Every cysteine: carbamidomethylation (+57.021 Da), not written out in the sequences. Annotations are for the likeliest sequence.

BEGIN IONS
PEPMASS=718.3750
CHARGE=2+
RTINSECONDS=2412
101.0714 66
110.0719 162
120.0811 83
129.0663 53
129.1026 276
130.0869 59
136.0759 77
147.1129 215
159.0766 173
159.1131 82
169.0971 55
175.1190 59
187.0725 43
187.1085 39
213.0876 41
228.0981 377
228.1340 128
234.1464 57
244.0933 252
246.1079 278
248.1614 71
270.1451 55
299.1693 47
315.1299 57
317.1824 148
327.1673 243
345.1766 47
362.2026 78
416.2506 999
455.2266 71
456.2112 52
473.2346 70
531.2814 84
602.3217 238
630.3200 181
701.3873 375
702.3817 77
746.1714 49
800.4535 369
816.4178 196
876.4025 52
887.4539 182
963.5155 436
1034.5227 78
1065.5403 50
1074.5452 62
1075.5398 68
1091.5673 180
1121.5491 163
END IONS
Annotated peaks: 147.1129: y1 +K, 248.1614: y2 +T, 416.2506: y4 +PA, 531.2814: y5 +D, 602.3217: y6 +A, 701.3873: y7 +V, 800.4535: y8 +V, 963.5155: y9 +Y, 1091.5673: y10 +Q, 159.0766: b2 +TG, 246.1079: b3 +S, 345.1766: b4 +V, 473.2346: b5 +Q, 129.1026: y1-H2O, 130.0869: y1-NH3, 1074.5452: y10-NH3, 228.0981: b3-H2O, 327.1673: b4-H2O, 455.2266: b5-H2O, 456.2112: b5-NH3, 816.4178: b8-H2O, 887.4539: b9-H2O, 317.1824: a4, 159.1131: int(SV-CO), 169.0971: int(PA), 187.1085: int(SV), 213.0876: int(DP), 228.1340: int(VQ), 270.1451: int(PAT), 101.0714: imm Q, 136.0759: imm Y, 1075.5398: y10-NH3 13C
Possible identities:
- TGSVQYVVADPATK (confidence 99%)
Mods: none
Precursor error: -0.0 ppm
Matched intensity: 79%
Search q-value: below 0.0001
From protein: Beta-lactamase domain protein (Pden_4706, A1BB73)
Observed mass: 1434.735 Da
Residues the ladder does not order: T1-G2, P11-A12
Further peaks fit a co-eluting peptide: DAGASFAVSPGATER (2+), giving 175.1190: y1, 187.0725: b2, 244.0933: b3, 315.1299: b4, 630.3200: y6, 1034.5227: y10

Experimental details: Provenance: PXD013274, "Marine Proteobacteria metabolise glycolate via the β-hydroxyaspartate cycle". Species sampled: Paracoccus denitrificans PD1222. Recorded for this sample: strain: PD1222; material: cells; time: mid-exponential phase; extract: SDS lysate, tryptic peptides (SP3). The protease here was trypsin. Data acquired on Q Exactive.